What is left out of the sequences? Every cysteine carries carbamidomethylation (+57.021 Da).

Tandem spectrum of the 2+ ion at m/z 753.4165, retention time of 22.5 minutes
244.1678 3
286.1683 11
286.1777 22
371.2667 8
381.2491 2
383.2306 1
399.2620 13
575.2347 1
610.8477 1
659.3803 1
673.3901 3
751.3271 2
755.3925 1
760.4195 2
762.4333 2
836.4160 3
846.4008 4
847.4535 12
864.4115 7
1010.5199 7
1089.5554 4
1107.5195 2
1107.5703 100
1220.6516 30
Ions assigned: y2 +PK 244.1678, y7 673.3901, y8 +S 760.4195, y9 +S 847.4535, y10 +Y 1010.5199, y11 +P 1107.5703, y12 +L 1220.6516, b3 +TAI 286.1777, b4 +L 399.2620, b6 +PY 659.3803, y11-H2O 1089.5554, b4-H2O 381.2491, a4 371.2667
Interpretation: TAILPYSSGTTGLPK
Conf.: confident, 99%
Elemental formula: C68H112N16O22 | Calculated mass: 1504.8137 Da | Matched intensity: 85% | Bonds covered: 7 of 14 | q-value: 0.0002 | Residues whose order the peaks leave open: T1-I3, G9-L13, P14-K15

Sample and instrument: Digestion enzyme: trypsin. MS/MS acquired on timsTOF Pro.